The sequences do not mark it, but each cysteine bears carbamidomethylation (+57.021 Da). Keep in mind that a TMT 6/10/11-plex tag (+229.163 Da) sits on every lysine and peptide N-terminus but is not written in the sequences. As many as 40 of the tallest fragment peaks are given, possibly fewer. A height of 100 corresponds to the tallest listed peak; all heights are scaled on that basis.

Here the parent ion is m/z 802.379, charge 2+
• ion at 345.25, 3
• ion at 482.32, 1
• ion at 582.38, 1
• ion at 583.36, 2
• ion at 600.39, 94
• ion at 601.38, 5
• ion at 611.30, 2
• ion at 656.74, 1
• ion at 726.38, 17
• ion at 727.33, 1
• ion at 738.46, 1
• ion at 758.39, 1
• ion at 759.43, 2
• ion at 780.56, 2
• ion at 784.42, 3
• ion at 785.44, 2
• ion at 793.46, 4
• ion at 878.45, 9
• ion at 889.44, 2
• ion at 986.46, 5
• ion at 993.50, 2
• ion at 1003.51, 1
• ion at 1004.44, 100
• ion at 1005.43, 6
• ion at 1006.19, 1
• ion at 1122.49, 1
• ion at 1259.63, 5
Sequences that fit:
  DHEDYDPQTVR (very high)
PTMs: only the fixed ones; Backbone bonds with an ion: 6 of 10; Precursor neutral mass: 1602.743 Da; Residues whose order the peaks leave open: P7-R11
Peak identities: 600.39: y5 | 878.45: y7 | 1259.63: y10 | 345.25: b1 | 482.32: b2 | 611.30: b3 | 726.38: b4 | 889.44: b5 | 1004.44: b6 | 582.38: y5-18 | 986.46: b6-18 | 793.46: prec-18(2+) | 601.38: y5 isotope | 727.33: b4 isotope | 1005.43: b6 isotope

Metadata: Source organism: Homo sapiens. Conditions of this sample: fraction: 2. Digestion: trypsin. The measurements used Orbitrap Fusion Lumos as the mass spectrometer and CID for fragmentation. Fragment m/z values are accurate only to about 0.5.